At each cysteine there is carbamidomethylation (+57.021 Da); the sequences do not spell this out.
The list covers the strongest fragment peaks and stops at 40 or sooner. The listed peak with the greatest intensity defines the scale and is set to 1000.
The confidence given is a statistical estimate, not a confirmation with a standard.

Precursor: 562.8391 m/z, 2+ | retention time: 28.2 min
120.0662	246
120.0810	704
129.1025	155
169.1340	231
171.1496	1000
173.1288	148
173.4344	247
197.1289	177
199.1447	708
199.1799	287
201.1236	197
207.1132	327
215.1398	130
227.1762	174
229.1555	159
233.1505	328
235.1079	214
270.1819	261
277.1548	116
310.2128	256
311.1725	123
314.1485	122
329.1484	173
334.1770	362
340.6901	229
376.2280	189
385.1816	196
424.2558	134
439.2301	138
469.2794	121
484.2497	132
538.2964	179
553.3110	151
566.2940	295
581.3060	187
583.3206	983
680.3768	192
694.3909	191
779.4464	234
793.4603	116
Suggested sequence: VVAAGANPVLIT
Reliability: 0.99
Close rivals: nothing close
Mods: none
Precursor error: +3.1 ppm
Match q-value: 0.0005
Peptide ends: one end was not made by the enzyme
Order not shown by the fragments: A4-A6
Assigned peaks:
171.1496,a2
583.3206,b7
199.1447,b2
233.1505,y2
566.2940,b7-NH3
199.1799,internal LI-CO
270.1819,b3
310.2128,internal PVL
120.0662,y1
779.4464,b9
169.1340,internal PV-CO
680.3768,b8
197.1289,internal PV
227.1762,internal LI
424.2558,internal NPVL
215.1398,y2-H2O
311.1725,internal NPV
314.1485,internal AGAN
469.2794,b6

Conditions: The sample material stems from Arabidopsis thaliana. The sample: strain: T87 cell line; material: cultured cells; genotype: stably expressing 3xFLAG-10xHis-NRPE1 and GFP; extract: anti-FLAG affinity purified Pol V complex; medium: JPL3 medium. The sample was digested using trypsin. Spectra were acquired by HCD fragmentation; the instrument was Q Exactive.